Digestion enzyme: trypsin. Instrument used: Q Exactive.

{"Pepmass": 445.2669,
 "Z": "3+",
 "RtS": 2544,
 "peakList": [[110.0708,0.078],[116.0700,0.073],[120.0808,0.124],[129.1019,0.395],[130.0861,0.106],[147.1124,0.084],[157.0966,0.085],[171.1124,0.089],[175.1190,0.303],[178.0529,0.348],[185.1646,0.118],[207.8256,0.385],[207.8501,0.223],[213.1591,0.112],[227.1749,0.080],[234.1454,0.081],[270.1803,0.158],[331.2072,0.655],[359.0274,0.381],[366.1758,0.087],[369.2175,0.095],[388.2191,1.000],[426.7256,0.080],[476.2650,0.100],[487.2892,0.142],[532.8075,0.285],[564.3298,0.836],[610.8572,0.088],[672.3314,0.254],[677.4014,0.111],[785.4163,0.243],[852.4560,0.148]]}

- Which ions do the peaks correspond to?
  110.0708  imm(H)
129.1019  y1-H2O
130.0861  y1-NH3
147.1124  y1
171.1124  b2
234.1454  y2
270.1803  b3
366.1758  int DHL
369.2175  y7++
388.2191  y4
476.2650  y9++
487.2892  y5
532.8075  y10++
610.8572  y12++
852.4560  y8

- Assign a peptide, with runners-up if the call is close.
  LGVLVDHLVPGSK
Match probability: 99%
Could also be: none close

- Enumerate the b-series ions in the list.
  b2 and b3.